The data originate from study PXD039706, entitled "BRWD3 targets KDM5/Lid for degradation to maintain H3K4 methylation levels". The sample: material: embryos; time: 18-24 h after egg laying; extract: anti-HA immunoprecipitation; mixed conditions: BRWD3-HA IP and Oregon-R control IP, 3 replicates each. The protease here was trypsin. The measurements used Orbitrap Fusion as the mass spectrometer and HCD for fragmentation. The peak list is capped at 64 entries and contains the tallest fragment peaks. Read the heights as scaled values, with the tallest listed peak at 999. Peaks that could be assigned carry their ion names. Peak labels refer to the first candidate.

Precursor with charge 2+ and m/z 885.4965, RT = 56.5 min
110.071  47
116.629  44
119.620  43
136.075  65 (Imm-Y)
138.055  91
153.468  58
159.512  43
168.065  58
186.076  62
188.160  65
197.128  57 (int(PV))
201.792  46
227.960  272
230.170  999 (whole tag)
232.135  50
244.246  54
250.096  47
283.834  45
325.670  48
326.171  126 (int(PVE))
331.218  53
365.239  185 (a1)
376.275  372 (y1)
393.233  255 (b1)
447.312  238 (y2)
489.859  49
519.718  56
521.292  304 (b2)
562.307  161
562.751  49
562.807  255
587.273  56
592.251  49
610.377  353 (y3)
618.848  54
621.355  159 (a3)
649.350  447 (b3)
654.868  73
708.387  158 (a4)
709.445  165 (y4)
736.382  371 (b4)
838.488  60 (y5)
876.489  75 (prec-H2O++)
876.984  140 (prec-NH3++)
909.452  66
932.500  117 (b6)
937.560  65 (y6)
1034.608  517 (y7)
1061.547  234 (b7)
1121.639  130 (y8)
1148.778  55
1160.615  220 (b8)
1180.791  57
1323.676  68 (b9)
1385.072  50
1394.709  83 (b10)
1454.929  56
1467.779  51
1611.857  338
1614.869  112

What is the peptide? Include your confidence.
1. (+229.16)-YQQSPVEVYAK(+229.16) 0.99